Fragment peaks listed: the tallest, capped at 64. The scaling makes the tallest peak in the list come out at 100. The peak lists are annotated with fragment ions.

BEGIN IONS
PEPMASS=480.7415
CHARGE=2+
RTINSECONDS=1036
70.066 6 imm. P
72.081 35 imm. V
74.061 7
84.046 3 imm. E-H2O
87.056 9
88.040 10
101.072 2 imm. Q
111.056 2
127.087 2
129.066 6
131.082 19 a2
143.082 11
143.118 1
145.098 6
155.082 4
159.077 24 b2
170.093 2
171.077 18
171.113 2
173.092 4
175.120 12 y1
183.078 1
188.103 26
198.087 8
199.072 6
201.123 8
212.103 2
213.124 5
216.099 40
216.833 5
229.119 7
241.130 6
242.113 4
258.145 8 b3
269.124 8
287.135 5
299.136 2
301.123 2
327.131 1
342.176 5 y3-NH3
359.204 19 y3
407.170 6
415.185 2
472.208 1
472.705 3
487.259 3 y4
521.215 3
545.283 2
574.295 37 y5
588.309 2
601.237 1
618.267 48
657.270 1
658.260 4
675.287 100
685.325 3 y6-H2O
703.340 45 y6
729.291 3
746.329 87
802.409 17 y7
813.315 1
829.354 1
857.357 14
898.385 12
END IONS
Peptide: SAVESQPSR (prob. 99%)
Modified residues: none
Monoisotopic mass: 959.4672 Da
Precursor error: +1.3 ppm
Bond coverage: 6 of 8
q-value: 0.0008
From protein: Protein PRRC2C (PRRC2C, Q9Y520)
Protein positions: 913-921
Species: Homo sapiens
Observed mass: 959.468 Da
Residues the ladder does not order: S1-A2, P7-S8

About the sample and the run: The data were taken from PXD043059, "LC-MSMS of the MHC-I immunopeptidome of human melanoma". Species of origin: Homo sapiens. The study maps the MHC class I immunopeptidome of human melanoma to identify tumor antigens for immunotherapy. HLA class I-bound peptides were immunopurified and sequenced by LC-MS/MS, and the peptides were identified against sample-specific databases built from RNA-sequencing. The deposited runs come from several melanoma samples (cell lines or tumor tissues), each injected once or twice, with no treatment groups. The sample: extract: MHC class I immunoprecipitated peptides. The peptides were not produced by a protease digestion step. Instrument = orbitrap.